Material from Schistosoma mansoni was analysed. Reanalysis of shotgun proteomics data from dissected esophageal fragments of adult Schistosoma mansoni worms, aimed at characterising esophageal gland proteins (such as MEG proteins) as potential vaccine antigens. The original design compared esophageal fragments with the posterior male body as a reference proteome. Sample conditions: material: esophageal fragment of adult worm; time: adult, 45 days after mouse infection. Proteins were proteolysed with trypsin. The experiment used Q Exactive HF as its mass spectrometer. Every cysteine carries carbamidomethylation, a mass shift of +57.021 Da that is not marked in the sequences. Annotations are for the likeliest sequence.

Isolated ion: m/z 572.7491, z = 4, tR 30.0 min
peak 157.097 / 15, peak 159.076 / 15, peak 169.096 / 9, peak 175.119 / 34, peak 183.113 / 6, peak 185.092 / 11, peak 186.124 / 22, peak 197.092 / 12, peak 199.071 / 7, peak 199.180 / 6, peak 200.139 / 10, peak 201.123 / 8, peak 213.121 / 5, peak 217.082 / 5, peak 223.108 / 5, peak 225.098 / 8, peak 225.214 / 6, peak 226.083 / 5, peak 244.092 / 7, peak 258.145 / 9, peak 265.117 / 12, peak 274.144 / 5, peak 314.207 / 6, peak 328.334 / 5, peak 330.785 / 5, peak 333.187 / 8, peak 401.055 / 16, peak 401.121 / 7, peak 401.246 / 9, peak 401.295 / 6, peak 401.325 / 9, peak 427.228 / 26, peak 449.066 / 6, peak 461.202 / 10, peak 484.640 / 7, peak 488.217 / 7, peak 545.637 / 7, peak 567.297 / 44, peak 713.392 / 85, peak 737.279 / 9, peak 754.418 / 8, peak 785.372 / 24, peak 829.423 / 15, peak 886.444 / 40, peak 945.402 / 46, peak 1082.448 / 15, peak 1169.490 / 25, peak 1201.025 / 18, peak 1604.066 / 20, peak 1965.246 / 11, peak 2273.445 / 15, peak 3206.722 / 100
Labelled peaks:
175.119: y1 +R
333.187: y3 +SA
567.297: y5 +PH
785.372: y7 +SM
945.402: y8 +C
1082.448: y9 +H
1169.490: y10 +S
197.092: b2-NH3
488.217: b4-H2O
186.124: a2
Peptide candidates: {"VNEYSPSENVSHCSMPHSAR": 0.90}
Elemental formula: C93H142N30O34S2
Precursor mass error: -3.2 ppm
Bonds covered: 7 of 19
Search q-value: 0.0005
Taxon: Schistosoma mansoni
Precursor neutral mass: 2286.967 Da